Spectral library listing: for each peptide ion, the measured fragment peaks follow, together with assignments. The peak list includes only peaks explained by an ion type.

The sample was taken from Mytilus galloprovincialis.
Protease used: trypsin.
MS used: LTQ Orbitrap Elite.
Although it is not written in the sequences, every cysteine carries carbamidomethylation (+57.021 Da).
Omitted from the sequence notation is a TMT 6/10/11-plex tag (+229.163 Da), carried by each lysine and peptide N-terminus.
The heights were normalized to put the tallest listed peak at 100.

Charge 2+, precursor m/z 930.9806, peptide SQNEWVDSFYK
(136.075; 13) Imm-Y
(159.091; 9) Imm-W
(230.170; 100) cleaved tag
(289.206; 11) a1
(317.202; 17) b1
(376.275; 16) y1
(417.265; 8) a2
(539.339; 14) y2
(559.302; 20) b3
(660.348; 19) a4
(688.346; 30) b4
(773.439; 9) y4
(846.425; 12) a5
(874.420; 15) b5
(888.462; 12) y5
(1088.508; 18) b7
Match probability: 99%

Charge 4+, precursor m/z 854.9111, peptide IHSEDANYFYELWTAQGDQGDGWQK
(101.071; 8) Imm-Q
(120.081; 21) Imm-F
(136.076; 43) Imm-Y
(159.092; 55) Imm-W
(230.170; 30) cleaved tag
(283.143; 9) int. YF-CO
(293.114; 12) int. YE
(301.114; 8) int. DAN
(311.139; 7) int. YF
(343.254; 8) b1
(376.276; 37) y1
(480.313; 8) b2
(487.307; 11) y2-NH3
(504.334; 35) y2
(690.414; 9) y3
(696.386; 5) b4
(747.434; 26) y4
(811.416; 33) b5
(862.458; 6) y5
(882.445; 29) b6
(919.479; 11) y6
(996.493; 100) b7
(1131.562; 16) a8
(1159.552; 44) b8
(1219.581; 9) y9
(1306.627; 23) b9
Match probability: 99%

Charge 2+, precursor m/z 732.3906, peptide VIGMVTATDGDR
(158.093; 12) y1-NH3
(175.119; 43) y1
(230.170; 100) cleaved tag
(273.119; 6) y2-NH3
(301.244; 36) a1
(329.239; 32) b1
(330.141; 9) y3-NH3
(347.167; 55) y3
(414.327; 4) a2
(442.323; 11) b2
(462.193; 4) y4
(499.344; 23) b3
(602.390; 7) a4
(630.385; 25) b4
(729.455; 11) b5
(735.324; 4) y7
(830.502; 7) b6
(834.397; 4) y8
(1022.456; 17) y10
(1135.539; 18) y11
Match probability: 99%

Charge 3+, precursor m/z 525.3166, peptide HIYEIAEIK
(102.055; 13) Imm-E
(136.076; 60) Imm-Y
(173.092; 7) int. AE-CO
(201.088; 4) int. AE
(230.170; 51) cleaved tag
(293.113; 4) int. YE
(339.234; 18) a1
(367.229; 100) b1
(376.276; 73) y1
(386.713; 8) b4++
(452.318; 8) a2
(480.313; 76) b2
(489.359; 31) y2
(615.383; 4) a3
(618.402; 30) y3
(643.378; 31) b3
(689.441; 24) y4
(744.421; 13) a4
(772.419; 55) b4
(802.522; 4) y5
(885.496; 4) b5
Match probability: 99%